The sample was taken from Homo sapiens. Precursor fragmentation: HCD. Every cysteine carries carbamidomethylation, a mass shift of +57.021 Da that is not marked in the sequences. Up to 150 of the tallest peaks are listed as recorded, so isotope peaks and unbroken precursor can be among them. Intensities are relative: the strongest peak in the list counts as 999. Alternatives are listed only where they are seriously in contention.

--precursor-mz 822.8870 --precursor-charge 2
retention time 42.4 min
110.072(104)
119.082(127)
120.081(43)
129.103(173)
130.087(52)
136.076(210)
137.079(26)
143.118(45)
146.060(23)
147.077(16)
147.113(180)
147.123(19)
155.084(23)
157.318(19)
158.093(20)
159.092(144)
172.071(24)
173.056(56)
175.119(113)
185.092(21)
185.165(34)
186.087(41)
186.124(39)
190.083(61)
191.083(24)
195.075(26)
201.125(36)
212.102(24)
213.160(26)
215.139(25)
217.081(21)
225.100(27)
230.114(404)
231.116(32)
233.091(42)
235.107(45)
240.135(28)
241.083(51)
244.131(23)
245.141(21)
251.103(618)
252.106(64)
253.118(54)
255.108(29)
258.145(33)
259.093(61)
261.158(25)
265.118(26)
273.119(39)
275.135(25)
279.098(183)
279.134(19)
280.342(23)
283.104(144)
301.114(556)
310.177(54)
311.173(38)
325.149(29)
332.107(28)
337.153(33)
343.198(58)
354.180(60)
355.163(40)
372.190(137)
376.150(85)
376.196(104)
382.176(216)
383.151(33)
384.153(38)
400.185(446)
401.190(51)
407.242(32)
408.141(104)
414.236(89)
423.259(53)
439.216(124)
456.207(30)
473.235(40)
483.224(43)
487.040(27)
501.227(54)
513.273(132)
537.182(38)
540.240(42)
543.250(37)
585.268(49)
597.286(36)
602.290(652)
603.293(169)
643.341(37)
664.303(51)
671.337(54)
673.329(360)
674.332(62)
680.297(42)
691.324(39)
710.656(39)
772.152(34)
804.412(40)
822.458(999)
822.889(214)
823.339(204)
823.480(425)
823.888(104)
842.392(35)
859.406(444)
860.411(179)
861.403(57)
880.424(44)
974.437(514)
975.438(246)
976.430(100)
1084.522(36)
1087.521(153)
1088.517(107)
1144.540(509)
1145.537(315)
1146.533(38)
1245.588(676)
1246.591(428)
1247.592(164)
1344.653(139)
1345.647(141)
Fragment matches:
- y11, 1245.59
- y5, 602.29
- b3, 301.11
- y8, 974.44
- y10, 1144.54
- b4, 400.19
- y7, 859.41
- y11 isotope, 1246.59
- y6, 673.33
- y10 isotope, 1145.54
- y8 isotope, 975.44
- b4-H2O, 382.18
- precursor++, 822.89
- y7 isotope, 860.41
- y5 isotope, 603.29
- y11 2nd isotope, 1247.59
- y9, 1087.52
- b3-H2O, 283.10
- imm W, 159.09
- y12 isotope, 1345.65
- y12, 1344.65
- a4, 372.19
- y1, 175.12
- y9 isotope, 1088.52
- y3, 376.20
- y6 isotope, 674.33
- b2, 173.06
- b5, 501.23
- b7, 671.34
- b4 isotope, 401.19
- y5-NH3, 585.27
- b5-H2O, 483.22
- b6-H2O, 540.24
- int. GQ, 186.09
- a5, 473.24
- a3, 273.12
- y10 2nd isotope, 1146.53
- a7, 643.34
- int. VT, 201.13
- int. VTG, 258.15
- int. VTG-H2O, 240.14
- int. ES, 217.08
- y1-NH3, 158.09
Suggested sequence: N[Deamidated]GQVTGIDWAPESNR
Match confidence: 0.98
Other contenders: n/a
Modifications: deamidation on N1
Formula: C69H105N21O26
Calculated mass: 1643.7540 Da
Mass error: +3.3 ppm
Explained intensity: 55%
Bond coverage: 11 of 14
Species: Homo sapiens
Neutral mass: 1643.759 Da
Residues whose order the peaks leave open: N1-G2, P11-E12, S13-N14